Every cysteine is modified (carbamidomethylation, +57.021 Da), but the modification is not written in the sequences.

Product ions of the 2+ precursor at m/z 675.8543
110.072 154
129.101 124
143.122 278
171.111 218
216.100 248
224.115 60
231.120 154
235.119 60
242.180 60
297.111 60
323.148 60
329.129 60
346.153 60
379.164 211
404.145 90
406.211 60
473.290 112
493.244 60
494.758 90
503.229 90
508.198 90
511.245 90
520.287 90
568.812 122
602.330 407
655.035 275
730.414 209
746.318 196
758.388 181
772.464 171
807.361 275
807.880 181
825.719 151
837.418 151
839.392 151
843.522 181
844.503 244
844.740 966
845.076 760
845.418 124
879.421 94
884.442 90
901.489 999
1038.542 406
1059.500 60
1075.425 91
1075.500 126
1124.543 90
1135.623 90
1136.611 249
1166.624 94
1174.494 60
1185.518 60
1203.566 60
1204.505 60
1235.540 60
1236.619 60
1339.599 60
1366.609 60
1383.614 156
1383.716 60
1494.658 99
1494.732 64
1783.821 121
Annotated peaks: 473.290 [y4]; 602.330 [y5 +E]; 730.414 [y6 +K]; 843.522 [y7 +L]; 1135.623 [y9 +YE]; 216.100 [b2 +SQ]; 379.164 [b3 +Y]; 508.198 [b4 +E]
Assignment: SQYELKEGQIR (confidence 90%)
Chemical formula: C58H95N17O20 | Theoretical neutral mass: 1349.6939 Da | Cleavages seen: 6 of 10 | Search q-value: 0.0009 | Measured neutral mass: 1349.694 Da | Order not fixed by the main ion series: S1-Q2, G8-R11

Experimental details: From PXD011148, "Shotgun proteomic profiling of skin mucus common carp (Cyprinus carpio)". Sampled organism(s): Cyprinus carpio. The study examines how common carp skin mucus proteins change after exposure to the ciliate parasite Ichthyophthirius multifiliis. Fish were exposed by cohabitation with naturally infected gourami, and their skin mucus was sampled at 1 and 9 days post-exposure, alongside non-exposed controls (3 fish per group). Recorded for this sample: material: skin mucus; treatment: Ichthyophthirius multifiliis exposure by cohabitation; time: 9 days post-exposure; group: exposed 9 days. Proteins were subjected to digestion with trypsin. Spectra were acquired on TripleTOF 5600.